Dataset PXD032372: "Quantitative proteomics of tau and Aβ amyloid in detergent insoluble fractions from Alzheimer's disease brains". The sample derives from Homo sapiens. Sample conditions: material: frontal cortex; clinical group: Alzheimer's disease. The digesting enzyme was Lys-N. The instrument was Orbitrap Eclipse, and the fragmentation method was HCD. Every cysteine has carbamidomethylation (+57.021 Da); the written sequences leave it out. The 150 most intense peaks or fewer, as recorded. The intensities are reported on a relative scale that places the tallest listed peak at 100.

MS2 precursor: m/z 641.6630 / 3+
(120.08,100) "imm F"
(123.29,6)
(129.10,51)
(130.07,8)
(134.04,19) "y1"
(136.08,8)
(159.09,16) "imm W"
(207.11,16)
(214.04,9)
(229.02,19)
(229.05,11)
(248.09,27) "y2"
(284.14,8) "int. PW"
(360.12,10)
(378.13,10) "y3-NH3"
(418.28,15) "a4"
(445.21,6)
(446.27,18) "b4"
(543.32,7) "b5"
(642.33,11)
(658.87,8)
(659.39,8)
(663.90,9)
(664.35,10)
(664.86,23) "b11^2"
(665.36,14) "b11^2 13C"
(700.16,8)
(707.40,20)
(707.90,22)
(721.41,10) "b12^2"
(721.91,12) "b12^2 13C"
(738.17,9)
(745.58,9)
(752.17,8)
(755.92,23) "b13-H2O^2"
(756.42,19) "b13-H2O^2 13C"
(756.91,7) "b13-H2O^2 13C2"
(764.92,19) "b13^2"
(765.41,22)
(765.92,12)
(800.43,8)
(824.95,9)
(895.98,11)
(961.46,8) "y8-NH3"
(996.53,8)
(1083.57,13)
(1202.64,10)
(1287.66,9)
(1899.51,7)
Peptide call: KIGFPWSEIRNISFND
Match probability: 0.90
Elemental formula: C89H131N23O25